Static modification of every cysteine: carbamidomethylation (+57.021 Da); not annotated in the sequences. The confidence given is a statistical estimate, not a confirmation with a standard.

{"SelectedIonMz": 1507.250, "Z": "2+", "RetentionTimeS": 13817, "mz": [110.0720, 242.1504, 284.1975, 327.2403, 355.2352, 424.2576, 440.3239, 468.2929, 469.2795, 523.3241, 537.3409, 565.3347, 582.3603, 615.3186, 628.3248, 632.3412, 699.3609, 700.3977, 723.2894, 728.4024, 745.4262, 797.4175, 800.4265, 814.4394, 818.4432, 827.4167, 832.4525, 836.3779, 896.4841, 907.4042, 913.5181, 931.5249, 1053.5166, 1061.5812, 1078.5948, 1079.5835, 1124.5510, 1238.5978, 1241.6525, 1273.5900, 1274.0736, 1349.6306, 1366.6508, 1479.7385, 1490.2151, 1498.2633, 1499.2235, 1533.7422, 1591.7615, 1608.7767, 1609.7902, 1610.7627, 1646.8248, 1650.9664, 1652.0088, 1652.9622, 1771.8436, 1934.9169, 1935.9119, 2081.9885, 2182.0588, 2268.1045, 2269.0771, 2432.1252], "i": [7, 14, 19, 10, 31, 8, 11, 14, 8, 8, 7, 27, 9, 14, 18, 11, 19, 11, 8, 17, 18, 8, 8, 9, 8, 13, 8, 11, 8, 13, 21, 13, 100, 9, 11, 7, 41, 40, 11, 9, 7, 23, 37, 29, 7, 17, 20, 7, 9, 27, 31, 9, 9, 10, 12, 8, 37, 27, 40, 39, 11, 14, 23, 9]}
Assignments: y4+ (468.29), y5+ (628.32), y6+ (699.36), y7+ (827.42), y9+ (1053.52), y10+ (1124.55), y11+ (1238.60), y12+ (1366.65), y13+ (1479.74), y14+ (1608.78), y15+ (1771.84), y16+ (1934.92), y17+ (2081.99), y19+ (2268.10), b3+ (284.20), b4+ (355.24), b6+ (582.36), b7+ (745.43), b8+ (832.45), b9+ (931.52), b10+ (1078.59), b11+ (1241.65), b13+ (1533.74), b14+ (1646.82), y12-NH3+ (1349.63), y14-NH3+ (1591.76), b6-NH3+ (565.33), b7-NH3+ (728.40), b8-H2O+ (814.44), b9-H2O+ (913.52), b10-NH3+ (1061.58), a4+ (327.24), int IQ (242.15), int PEQACH (723.29), Imm-H (110.07), y14+ iso1 (1609.79), y16+ iso1 (1935.91)
Best match: LGLALNYSVFYYEIQNAPEQACHLAK via the M+1 peak
Match confidence: 90%
PTMs: only the fixed ones
Formula: C138H206N34O40S
Calculated mass: 3011.4851 Da
Bond coverage: 18 of 25
Organism: Homo sapiens
Precursor neutral mass: 3012.485 Da (M+1 peak)
Order taken from the database: L1-L3, L5-N6, P18-E19, H23-K26

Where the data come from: Species of origin: Homo sapiens. Sample details: material: cells; extract: HLA class I bound peptides (immunoprecipitation); fraction: SCX fraction 3. Fragment ions were generated by HCD.